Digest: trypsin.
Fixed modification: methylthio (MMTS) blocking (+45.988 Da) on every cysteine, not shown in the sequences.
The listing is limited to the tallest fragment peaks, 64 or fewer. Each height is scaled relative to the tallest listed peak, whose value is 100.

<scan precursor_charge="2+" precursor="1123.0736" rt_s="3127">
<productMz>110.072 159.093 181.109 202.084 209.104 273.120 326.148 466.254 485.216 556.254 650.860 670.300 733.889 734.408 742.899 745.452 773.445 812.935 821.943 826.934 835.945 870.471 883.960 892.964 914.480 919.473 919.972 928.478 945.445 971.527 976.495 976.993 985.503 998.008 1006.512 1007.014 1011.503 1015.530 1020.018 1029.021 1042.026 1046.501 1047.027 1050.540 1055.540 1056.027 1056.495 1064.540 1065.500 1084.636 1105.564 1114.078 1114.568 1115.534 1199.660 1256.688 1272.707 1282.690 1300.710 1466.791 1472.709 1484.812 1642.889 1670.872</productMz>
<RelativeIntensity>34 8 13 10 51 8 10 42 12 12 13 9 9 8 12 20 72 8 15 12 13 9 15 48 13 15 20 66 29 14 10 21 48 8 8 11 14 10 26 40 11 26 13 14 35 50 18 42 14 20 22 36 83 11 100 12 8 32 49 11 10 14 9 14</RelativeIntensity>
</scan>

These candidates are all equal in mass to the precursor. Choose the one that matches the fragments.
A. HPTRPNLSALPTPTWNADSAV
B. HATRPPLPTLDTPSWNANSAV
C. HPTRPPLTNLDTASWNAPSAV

B: HATRPPLPTLDTPSWNANSAV.

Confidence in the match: secure, 99%
Interpreted peaks: {"945.445": "y9", "1046.501": "y10", "1472.709": "y14", "209.104": "b2", "466.254": "b4", "773.445": "b7", "1084.636": "b10", "1199.660": "b11", "1300.710": "b12", "650.860": "b12²⁺", "742.899": "b14²⁺", "1670.872": "b15", "835.945": "b15²⁺", "892.964": "b16²⁺", "928.478": "b17²⁺", "985.503": "b18²⁺", "1029.021": "b19²⁺", "1064.540": "b20²⁺", "1282.690": "b12-H2O", "1466.791": "b14-H2O", "733.889": "b14-H2O²⁺", "826.934": "b15-H2O²⁺", "883.960": "b16-H2O²⁺", "919.473": "b17-H2O²⁺", "919.972": "b17-NH3²⁺", "976.495": "b18-H2O²⁺", "976.993": "b18-NH3²⁺", "1020.018": "b19-H2O²⁺", "1055.540": "b20-H2O²⁺", "1056.027": "b20-NH3²⁺", "181.109": "a2", "745.452": "a7", "1272.707": "a12", "1642.889": "a15", "1114.078": "parent-H2O²⁺", "1114.568": "parent-NH3²⁺", "202.084": "int. NS", "273.120": "int. ANS", "485.216": "int. PSWN", "556.254": "int. PSWNA", "670.300": "int. PSWNAN", "110.072": "imm. H", "159.093": "imm. W"}